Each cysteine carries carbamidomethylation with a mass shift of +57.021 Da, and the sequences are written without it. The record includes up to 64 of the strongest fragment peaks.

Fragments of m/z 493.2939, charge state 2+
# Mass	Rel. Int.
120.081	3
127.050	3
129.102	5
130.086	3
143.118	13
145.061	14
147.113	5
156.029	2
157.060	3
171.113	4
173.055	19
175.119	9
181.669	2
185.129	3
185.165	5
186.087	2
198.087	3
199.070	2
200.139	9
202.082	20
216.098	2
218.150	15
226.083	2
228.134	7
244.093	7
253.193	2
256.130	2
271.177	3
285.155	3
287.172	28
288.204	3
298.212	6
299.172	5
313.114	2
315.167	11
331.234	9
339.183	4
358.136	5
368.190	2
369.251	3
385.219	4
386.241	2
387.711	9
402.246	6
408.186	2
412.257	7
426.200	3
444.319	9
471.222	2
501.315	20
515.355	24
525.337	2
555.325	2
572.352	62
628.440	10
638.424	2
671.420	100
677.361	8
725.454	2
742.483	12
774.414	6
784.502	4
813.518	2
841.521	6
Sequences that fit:
1) SGGIVAVNLR (0.99)
PTMs: none
Monoisotopic mass: 984.5716 Da
Mass error: +1.6 ppm
Matched intensity: 59%
Cleavages seen: 8 of 9
Protein match: DNA gyrase subunit A (gyrA, P9WG47)
Protein's organism: Mycobacterium tuberculosis
Precursor neutral mass: 984.573 Da
Residues the ladder does not order: S1-G2
Interpreted peaks: 671.420 (y6), 572.352 (y5), 287.172 (a4), 202.082 (b3), 501.315 (y4), 145.061 (b2), 143.118 (int GI-CO), 315.167 (b4), 200.139 (int NL-CO), 175.119 (y1), 228.134 (int NL), 402.246 (y3), 841.521 (y8), 385.219 (y3-NH3), 784.502 (y7), 171.113 (int GI), 288.204 (y2), 271.177 (y2-NH3), 127.050 (b2-H2O), 285.155 (int AVN), 555.325 (y5-NH3)
Probably co-isolated: DGANIALIAK (2+, m/z 493.29): 147.113 (y1), 173.055 (b2), 218.150 (y2), 244.093 (b3), 331.234 (y3), 358.136 (b4), 444.319 (y4), 471.222 (b5), 515.355 (y5), 628.440 (y6), 742.483 (y7), 813.518 (y8)

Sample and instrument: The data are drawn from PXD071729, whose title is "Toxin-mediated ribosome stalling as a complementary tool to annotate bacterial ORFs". The sample derives from Mycobacterium tuberculosis H37Rv. The digesting enzyme was trypsin. Spectrometer: Orbitrap Eclipse.